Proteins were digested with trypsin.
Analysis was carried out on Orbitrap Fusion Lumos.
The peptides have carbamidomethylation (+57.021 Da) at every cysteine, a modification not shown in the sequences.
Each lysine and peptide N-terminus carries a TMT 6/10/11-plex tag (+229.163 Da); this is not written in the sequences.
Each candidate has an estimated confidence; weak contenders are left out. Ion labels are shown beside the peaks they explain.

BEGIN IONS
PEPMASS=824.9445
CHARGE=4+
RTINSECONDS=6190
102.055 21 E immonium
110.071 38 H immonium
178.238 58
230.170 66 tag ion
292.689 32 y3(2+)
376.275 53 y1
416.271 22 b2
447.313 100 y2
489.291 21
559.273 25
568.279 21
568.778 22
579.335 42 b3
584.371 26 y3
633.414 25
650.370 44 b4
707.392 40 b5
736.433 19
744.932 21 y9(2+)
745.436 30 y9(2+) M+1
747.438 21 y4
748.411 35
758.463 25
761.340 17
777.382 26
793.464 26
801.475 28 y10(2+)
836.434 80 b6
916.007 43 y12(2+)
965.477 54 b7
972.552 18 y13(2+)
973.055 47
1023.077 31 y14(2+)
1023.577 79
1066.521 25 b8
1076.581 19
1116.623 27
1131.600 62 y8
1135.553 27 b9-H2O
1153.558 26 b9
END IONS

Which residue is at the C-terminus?
It is lysine (K).

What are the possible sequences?
SVYAGEETSVTLNDLKPATDYHAK - very high, 99%

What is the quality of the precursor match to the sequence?
theoretical_mz=824.9459; error=-1.7 ppm.